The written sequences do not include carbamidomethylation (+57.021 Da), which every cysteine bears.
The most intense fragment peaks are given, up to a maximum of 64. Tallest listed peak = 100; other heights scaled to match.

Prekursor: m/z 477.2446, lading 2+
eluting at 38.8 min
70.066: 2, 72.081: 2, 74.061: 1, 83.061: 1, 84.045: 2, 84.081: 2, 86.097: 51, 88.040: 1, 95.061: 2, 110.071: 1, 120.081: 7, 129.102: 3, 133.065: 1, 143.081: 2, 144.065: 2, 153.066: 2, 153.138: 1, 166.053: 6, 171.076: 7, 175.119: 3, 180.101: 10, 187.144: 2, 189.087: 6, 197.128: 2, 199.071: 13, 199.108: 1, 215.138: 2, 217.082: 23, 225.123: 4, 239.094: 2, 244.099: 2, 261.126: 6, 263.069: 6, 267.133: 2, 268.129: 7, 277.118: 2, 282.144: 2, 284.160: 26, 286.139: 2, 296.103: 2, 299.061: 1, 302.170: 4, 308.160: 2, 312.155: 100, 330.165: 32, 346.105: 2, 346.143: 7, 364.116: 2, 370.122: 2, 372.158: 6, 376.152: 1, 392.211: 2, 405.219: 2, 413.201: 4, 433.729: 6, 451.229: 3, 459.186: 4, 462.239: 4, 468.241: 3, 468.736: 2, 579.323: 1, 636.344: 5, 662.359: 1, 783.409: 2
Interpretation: unknown
Measured neutral mass: 952.475 Da

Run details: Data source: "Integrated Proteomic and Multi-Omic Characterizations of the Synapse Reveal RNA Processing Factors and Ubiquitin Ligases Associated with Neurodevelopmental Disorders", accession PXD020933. Species listed for the study: Homo sapiens and Mus musculus. Recorded for this sample: material: cortex; genotype: wild type; treatment: immunoprecipitation with anti-DDX3X; time: adult; extract: immunoprecipitate. The sample was digested using trypsin. Setup: Q Exactive, HCD.